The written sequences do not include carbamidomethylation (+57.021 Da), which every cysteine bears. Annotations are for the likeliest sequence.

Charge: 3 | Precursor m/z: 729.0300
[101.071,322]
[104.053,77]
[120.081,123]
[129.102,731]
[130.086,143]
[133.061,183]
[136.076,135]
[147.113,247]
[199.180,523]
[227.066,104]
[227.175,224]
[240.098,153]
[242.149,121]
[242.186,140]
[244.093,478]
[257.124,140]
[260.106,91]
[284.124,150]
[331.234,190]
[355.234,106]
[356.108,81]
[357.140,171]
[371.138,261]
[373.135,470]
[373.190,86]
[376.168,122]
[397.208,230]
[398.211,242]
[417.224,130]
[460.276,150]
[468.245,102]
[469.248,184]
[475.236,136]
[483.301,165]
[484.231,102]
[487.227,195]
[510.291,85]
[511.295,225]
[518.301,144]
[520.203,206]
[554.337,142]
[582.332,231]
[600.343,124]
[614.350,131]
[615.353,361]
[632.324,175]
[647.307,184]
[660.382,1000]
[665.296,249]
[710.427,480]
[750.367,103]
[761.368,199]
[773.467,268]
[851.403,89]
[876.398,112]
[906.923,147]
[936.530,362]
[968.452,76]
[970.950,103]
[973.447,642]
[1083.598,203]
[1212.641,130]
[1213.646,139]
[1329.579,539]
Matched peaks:
y(1)+ +K 147.113
y(3)+ +AL 331.234
y(4)+ +E 460.276
y(6)+ +GD 632.324
y(7)+ +E 761.368
y(8)+ +D 876.398
y(9)+ +P 973.447
y(9)++ 487.227
y(13)+ 1329.579
y(13)++ 665.296
y(16)++ +MLK 851.403
b(2)+ +LL 227.175
b(3)+ +Q 355.234
y(1)-H2O+ 129.102
y(1)-NH3+ 130.086
y(2)-H2O+ 242.186
y(17)-NH3++ 906.923
y(18)-NH3++ 970.950
a(2)+ 199.180
internal PGSD 357.140
internal GDEA 373.135
internal QML 373.190
Q immonium 101.071
M immonium 104.053
Peptide: LLQQMLKPGSDPDEGDEALK as its M+1 isotope
Assignment confidence: more likely than not
Also possible: LLQQ[Deamidated]MLKPGSDPDEGDEALK [less likely]
From protein: Inositol 1,4,5-trisphosphate-gated calcium channel ITPR2 (ITPR2, Q14571); Protein's organism: Homo sapiens

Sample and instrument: organism=Homo sapiens. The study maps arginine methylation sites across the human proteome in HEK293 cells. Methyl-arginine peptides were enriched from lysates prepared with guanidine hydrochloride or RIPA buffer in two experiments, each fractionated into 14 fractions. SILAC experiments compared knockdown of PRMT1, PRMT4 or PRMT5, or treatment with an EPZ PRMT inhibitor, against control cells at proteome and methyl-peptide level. Conditions of this sample: strain: HEK293; material: cells; extract: total proteome; method: SILAC labelling; fraction: 03. The proteins underwent trypsin digestion. Which fragmentation method? HCD.